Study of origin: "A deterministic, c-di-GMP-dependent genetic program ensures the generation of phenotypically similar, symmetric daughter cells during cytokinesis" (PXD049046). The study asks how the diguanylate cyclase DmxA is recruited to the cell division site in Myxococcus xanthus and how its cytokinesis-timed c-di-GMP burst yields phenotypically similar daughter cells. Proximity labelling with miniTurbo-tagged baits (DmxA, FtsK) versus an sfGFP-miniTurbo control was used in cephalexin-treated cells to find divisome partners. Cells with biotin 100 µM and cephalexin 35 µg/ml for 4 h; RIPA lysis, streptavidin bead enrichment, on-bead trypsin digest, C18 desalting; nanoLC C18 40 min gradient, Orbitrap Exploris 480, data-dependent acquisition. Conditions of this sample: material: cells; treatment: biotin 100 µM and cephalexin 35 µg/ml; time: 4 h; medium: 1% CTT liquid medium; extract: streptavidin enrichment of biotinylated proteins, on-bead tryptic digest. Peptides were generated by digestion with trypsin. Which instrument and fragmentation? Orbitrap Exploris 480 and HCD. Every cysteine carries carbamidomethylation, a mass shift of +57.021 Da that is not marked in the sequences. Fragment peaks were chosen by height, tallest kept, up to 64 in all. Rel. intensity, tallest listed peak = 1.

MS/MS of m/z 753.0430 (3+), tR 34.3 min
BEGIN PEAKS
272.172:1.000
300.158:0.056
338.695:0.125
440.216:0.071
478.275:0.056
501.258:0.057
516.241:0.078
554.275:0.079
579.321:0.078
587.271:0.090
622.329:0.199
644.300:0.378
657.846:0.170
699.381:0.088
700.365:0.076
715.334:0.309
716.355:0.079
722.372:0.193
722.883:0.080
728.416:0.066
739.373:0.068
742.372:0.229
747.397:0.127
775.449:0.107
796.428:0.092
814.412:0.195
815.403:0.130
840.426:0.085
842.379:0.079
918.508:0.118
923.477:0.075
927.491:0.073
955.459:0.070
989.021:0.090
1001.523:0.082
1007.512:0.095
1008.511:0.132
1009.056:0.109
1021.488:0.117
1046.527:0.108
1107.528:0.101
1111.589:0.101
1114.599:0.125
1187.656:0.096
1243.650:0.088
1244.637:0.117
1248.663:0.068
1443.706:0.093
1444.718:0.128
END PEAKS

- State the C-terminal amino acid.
  R = arginine.

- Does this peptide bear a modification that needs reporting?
  Negative.

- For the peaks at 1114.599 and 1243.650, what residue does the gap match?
  The spacing comes out at 129.051. That corresponds to glutamate (E), residue mass 129.043.

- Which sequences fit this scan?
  {"FGPPFRVEALEAEVAGAEDPR": 0.99}

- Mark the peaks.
  272.17 = y2; 516.24 = y4; 587.27 = y5; 644.30 = y6; 715.33 = y7; 814.41 = y8; 1001.52 = b9; 501.26 = b9++; 1114.60 = b10; 1243.65 = b11; 622.33 = b11++; 657.85 = b12++; 1443.71 = b13; 722.37 = b13++; 1046.53 = y20-H2O++; 1444.72 = b13 isotope